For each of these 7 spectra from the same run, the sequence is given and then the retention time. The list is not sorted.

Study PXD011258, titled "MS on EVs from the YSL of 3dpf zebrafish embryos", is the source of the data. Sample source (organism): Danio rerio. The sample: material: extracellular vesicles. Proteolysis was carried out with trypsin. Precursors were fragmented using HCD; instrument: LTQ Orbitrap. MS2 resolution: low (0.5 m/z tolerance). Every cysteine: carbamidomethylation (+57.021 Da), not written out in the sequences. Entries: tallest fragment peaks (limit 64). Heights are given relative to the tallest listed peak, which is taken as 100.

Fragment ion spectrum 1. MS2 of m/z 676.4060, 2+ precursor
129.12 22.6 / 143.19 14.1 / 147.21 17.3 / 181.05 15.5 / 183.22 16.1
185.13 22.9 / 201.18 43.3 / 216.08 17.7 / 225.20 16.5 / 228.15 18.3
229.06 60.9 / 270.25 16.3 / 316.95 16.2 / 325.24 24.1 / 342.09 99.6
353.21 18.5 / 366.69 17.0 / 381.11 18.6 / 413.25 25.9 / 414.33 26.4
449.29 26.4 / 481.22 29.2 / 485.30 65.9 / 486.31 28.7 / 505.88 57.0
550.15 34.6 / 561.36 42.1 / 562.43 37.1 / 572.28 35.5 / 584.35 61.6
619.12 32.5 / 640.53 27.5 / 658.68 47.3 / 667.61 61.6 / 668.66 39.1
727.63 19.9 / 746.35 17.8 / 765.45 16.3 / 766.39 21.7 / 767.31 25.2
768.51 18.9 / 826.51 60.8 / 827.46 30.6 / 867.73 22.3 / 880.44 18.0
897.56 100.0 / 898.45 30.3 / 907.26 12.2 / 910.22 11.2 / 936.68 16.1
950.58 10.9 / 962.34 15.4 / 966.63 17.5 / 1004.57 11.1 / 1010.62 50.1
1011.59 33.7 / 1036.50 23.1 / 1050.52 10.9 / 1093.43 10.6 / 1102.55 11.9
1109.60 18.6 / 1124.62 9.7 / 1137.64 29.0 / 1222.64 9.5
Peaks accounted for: y5 (485.30); y6 +V (584.35); y8 +NK (826.51); y9 +A (897.56); y9^2+ (449.29); y10 +L (1010.62); y10^2+ (505.88); y12^2+ +LL (619.12); b2 +DL (229.06); b3 +L (342.09); y2-H2O (228.15); a2 (201.18); precursor-H2O^2+ (667.61); y5 isotope (486.31); y8 isotope (827.46); y9 isotope (898.45); y10 isotope (1011.59)
Proposed peptide: DLLLANKVPAAAR
ID confidence: very strong
tR = 64.8 min

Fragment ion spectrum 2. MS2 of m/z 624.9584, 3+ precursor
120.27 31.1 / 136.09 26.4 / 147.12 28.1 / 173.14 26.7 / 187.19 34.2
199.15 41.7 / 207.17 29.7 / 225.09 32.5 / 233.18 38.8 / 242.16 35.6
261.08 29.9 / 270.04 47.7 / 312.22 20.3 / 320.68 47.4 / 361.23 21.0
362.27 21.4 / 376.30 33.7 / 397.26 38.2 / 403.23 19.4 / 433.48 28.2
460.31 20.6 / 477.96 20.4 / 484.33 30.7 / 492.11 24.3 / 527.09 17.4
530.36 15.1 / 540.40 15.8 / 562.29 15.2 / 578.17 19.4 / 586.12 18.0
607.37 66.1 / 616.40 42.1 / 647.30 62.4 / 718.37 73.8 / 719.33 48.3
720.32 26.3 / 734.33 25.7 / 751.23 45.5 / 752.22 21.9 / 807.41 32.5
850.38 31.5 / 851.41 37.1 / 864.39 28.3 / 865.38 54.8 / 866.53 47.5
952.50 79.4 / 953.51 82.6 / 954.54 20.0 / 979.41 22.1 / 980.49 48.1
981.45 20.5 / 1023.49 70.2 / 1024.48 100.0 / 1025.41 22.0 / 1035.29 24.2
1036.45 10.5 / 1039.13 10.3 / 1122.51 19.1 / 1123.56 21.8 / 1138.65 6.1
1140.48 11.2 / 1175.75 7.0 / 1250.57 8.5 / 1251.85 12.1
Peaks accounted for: y1 +K (147.12); y3 +HI (397.26); y3^2+ (199.15); y4 +S (484.33); y5 +Y (647.30); y6 +A (718.37); y7 +F (865.38); y7^2+ (433.48); y8 +S (952.50); y9 +A (1023.49); y10 +V (1122.51); y10^2+ (562.29); y11 +Q (1250.57); b2 +ME (261.08); b6 (751.23); b7 +V (850.38); b10^2+ +ASF (578.17); y2-H2O (242.16); a2 (233.18); b5^2+ or y8-H2O^3+ (312.22); Y immonium (136.09); b6 isotope (752.22)
Proposed peptide: METNM(+15.99)QVASFAYSHIK
ID confidence: strong
Also possible: M(+15.99)ETNMQVASFAYSHIK (very weak)
tR = 77.4 min

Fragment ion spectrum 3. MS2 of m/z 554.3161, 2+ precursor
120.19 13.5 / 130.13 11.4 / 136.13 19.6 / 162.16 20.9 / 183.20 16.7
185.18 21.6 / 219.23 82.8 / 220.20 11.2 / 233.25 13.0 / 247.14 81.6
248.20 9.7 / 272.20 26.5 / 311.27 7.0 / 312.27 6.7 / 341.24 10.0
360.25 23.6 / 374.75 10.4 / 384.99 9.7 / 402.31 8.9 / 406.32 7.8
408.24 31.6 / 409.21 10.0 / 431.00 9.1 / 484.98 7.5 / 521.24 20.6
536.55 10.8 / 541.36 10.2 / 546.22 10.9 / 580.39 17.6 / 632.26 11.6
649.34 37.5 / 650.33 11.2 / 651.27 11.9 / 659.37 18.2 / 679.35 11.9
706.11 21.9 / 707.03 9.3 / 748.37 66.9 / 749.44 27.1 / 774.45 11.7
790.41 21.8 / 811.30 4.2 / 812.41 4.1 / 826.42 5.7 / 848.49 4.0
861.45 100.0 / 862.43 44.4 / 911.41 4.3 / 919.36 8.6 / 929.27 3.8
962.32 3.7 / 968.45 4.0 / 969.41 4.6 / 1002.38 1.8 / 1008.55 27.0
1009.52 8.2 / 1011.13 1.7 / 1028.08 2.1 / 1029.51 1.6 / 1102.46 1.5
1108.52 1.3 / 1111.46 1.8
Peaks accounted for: y2 +TK (248.20); y3 +C (408.24); y4 +I (521.24); y5 +Q (649.34); y6 +V (748.37); y6^2+ (374.75); y7 +L (861.45); y8 +F (1008.55); b2 +VF (247.14); b3 +L (360.25); y1-NH3 (130.13); y5-NH3 (632.26); a2 (219.23); F immonium (120.19); y3 isotope (409.21); y5 isotope (650.33); y6 isotope (749.44); y7 isotope (862.43); y8 isotope (1009.52)
Proposed peptide: VFLVQICTK
ID confidence: very strong
tR = 79.4 min

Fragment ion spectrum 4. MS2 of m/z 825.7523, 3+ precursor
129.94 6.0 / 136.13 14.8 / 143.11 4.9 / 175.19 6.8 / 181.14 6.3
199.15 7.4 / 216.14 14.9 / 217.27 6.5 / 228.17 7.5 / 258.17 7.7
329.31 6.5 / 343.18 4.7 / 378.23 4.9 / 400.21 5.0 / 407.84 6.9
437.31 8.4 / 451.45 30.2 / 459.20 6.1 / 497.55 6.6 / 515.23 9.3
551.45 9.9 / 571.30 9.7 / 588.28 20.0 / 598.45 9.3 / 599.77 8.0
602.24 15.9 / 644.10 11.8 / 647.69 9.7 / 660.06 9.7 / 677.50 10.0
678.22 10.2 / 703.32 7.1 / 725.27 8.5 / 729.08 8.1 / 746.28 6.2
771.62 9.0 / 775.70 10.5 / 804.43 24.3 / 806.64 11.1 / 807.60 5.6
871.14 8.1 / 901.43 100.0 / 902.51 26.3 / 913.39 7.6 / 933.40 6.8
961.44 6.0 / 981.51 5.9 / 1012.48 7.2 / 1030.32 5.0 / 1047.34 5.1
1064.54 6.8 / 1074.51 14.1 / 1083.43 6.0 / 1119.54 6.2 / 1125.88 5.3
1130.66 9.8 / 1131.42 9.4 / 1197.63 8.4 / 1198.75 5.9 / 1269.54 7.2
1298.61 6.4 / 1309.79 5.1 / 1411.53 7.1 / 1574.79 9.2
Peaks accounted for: y1 +R (175.19); y5 (515.23); y5^2+ (258.17); y6 +S (602.24); y7 +T (703.32); y8 +T (804.43); y9 +P (901.43); y9^2+ (451.45); y10 +Y (1064.54); y20^2+ (1074.51); y21^2+ +I (1130.66); b2 +TN (216.14); b3 +I (329.31); b10^2+ (571.30); b11^2+ +G (599.77); b14 +VNY (1574.79); b2-NH3 (199.15); Y immonium (136.13); y9 isotope (902.51)
Proposed peptide: TNIAVFHPNFGVNYPTTSPVSGR
ID confidence: very strong
tR = 91.0 min

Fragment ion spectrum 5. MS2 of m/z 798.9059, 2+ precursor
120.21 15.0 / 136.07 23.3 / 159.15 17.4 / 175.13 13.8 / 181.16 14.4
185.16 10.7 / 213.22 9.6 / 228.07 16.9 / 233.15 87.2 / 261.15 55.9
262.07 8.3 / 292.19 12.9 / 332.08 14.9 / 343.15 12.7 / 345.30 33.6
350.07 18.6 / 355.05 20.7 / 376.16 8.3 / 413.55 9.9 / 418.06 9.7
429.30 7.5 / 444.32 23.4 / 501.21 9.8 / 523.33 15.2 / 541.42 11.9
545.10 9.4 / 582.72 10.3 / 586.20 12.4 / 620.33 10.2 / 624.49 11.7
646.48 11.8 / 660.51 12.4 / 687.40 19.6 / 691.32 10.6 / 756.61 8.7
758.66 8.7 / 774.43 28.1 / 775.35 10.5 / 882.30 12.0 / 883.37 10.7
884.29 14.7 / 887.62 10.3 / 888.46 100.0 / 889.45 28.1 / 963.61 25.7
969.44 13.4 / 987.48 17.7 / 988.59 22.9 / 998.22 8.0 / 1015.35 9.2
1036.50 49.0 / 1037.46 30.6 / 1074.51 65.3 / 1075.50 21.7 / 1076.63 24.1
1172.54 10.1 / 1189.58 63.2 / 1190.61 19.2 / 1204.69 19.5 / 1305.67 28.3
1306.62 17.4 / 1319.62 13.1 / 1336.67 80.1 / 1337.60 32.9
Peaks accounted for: y1 +R (175.13); y3 +GL (345.30); y4 +V (444.32); y6 +QD (687.40); y7 +S (774.43); y8 +N (888.46); y9 +V (987.48); y10 +S (1074.51); y11 +D (1189.58); y12 +F (1336.67); b2 +FL (261.15); b4 +FD (523.33); y11-NH3 (1172.54); y12-NH3 (1319.62); b6-H2O (691.32); a2 (233.15); y7 isotope (775.35); y8 isotope (889.45); y10 isotope (1075.50); y11 isotope (1190.61); y12 isotope (1337.60)
Proposed peptide: FLFDSVNSQDVGLR
ID confidence: very strong
tR = 97.6 min

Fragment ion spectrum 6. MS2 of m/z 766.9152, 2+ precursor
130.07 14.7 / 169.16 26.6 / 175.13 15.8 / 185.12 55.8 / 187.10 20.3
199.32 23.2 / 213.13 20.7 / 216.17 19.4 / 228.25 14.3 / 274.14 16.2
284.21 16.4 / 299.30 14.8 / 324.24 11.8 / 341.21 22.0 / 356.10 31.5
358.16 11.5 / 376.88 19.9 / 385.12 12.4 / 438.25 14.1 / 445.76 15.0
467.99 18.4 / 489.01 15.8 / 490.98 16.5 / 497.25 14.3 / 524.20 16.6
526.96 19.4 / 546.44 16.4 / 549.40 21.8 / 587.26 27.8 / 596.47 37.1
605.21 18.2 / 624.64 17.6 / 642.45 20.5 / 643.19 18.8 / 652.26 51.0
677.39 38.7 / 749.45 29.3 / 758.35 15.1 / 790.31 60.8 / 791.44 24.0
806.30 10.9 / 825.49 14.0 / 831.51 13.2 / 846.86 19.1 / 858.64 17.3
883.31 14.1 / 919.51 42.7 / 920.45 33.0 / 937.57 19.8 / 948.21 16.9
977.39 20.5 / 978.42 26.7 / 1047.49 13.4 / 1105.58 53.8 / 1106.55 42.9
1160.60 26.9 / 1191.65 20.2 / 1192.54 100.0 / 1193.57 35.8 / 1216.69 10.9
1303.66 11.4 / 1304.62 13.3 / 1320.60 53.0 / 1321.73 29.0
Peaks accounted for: y1 +R (175.13); y2 +V (274.14); y4 +QF (549.40); y5 +Q (677.39); y6 +L (790.31); y7 +E (919.51); y8 +W (1105.58); y9 +S (1192.54); y10 +Q (1320.60); b2 +IV (213.13); b3 +Q (341.21); y10-NH3 (1303.66); b3-NH3 (324.24); a2 (185.12); y6 isotope (791.44); y8 isotope (1106.55); y9 isotope (1193.57); y10 isotope (1321.73)
Proposed peptide: IVQSWELQQFVR
ID confidence: very strong
tR = 95.0 min

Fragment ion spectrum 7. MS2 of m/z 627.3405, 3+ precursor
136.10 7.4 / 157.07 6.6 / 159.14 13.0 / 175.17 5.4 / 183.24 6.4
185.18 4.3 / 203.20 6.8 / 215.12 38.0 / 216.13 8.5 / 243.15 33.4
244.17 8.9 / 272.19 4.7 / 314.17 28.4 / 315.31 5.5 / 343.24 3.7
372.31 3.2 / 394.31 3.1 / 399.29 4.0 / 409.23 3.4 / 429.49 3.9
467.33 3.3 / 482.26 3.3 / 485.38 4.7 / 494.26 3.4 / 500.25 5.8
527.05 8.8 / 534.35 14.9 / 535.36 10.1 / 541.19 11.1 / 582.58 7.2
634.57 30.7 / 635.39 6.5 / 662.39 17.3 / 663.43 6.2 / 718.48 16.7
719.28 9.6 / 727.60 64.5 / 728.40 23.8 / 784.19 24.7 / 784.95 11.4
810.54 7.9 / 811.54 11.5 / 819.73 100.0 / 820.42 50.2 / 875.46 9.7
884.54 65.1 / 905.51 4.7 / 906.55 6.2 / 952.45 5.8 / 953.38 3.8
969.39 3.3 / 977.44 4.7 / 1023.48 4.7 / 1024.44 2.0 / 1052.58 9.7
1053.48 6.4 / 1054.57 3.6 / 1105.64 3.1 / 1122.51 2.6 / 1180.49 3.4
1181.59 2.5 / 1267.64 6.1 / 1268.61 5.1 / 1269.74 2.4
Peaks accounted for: y1 +R (175.17); y4 +PVY (534.35); y5 +K (662.39); y7 +KD (905.51); y8 +F (1052.58); y8^2+ (527.05); y10 +SQ (1267.64); y10^2+ (634.57); y11^2+ +W (727.60); y12^2+ +I (784.19); y13^2+ +A (819.73); b2 +IE (243.15); b3 +A (314.17); y1-H2O (157.07); y11-H2O^2+ (718.48); b4-H2O (409.23); a2 (215.12); a4 (399.29); Y immonium (136.10); W immonium (159.14); y5 isotope (663.43); y8 isotope (1053.48); y10 isotope (1268.61)
Proposed peptide: IEAIWSQFKDKPVYR
ID confidence: very strong
tR = 74.9 min